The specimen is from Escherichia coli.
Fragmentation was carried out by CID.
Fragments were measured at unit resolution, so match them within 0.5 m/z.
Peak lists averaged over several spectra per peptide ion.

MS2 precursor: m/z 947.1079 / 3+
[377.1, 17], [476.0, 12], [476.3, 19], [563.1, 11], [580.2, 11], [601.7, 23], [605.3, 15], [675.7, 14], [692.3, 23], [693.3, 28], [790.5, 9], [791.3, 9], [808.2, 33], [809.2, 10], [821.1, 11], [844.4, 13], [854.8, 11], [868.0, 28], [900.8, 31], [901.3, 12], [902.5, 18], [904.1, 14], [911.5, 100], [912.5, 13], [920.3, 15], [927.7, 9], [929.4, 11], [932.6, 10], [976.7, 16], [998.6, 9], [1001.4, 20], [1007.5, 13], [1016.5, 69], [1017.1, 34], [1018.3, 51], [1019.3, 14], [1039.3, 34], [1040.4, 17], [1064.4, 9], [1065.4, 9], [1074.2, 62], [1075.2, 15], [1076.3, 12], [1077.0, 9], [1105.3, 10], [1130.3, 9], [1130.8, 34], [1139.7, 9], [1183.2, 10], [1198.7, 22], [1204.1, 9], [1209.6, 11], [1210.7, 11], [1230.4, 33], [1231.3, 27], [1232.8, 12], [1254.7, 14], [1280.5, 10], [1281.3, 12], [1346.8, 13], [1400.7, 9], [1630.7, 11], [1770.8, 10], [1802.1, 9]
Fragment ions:
377.1 → y3
476.3 → y4
563.1 → b5-NH3
580.2 → b5
605.3 → y5
692.3 → y6
693.3 → b6
808.2 → b7
809.2 → b7 iso1
821.1 → y7
844.4 → b16++
868.0 → y16++
900.8 → b17++
902.5 → y17-H2O++
911.5 → y17++
927.7 → b18-H2O++
1007.5 → y19-H2O++
1016.5 → y19++
1018.3 → b9
1019.3 → b9 iso1
1039.3 → y9
1040.4 → y9 iso1
1074.2 → y20++
1105.3 → b10
1130.8 → y21++
1204.1 → y22++
1209.6 → y11
1280.5 → y12
1630.7 → b15
Possible sequences:
1. GFNNFIDPISPDELAGLAM[+15.9949]ESEVDSR [confident]
Elemental formula: C122H187N31O45S
Monoisotopic mass: 2838.3018 Da
Matched intensity: 60%
Cleavages seen: 15 of 25
Protein match: Ribosomal protein uL16 3-hydroxylase (roxA, P27431)
Location: 27-52
Species: Escherichia coli
Residues the ladder does not order: G1-N4, P8-I9, P11-L14, A18-M19, D24-R26